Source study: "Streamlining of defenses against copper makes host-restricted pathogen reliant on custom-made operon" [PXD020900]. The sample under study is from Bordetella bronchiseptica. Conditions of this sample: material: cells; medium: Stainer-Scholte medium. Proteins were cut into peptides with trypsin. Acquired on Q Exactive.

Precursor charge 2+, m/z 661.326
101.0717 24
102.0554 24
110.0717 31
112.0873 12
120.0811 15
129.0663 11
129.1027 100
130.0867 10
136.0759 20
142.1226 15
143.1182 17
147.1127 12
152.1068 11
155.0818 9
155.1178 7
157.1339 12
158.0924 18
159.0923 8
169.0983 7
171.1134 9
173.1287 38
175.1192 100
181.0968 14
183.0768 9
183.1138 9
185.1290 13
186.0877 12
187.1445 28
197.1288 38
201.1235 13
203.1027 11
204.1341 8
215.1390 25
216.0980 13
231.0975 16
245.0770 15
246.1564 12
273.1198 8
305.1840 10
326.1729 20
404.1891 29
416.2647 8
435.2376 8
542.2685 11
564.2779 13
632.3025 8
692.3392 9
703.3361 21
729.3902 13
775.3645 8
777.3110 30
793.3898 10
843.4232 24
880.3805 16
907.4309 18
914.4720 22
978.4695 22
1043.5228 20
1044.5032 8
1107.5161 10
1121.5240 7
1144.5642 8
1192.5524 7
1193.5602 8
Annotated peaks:
- 101.0717: immonium Q
- 102.0554: immonium E
- 112.0873: immonium R-17
- 158.0924: y_1-17
- 175.1192: y_1
- 187.1445: a_2
- 197.1288: b_2-18
- 215.1390: b_2
- 326.1729: b_3-18
- 435.2376: y_3
- 564.2779: y_4
- 692.3392: y_5
- 729.3902: y_6-64
- 793.3898: y_6
- 907.4309: y_7
- 914.4720: y_8-64
- 978.4695: y_8
- 1107.5161: y_9
- 1144.5642: y_10-64
Likeliest peptide: LTEANTQEM[Oxidation]LR
Confidence: 99%
Elemental formula: C53H92N16O21S
Monoisotopic mass: 1320.6344 Da
Explained intensity: 37%
Backbone bonds with an ion: 8 of 10
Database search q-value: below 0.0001
From protein: Signal recognition particle protein (ffh, A0ABR4R9G1)
Taxon: Bordetella bronchiseptica
Observed mass: 1320.637 Da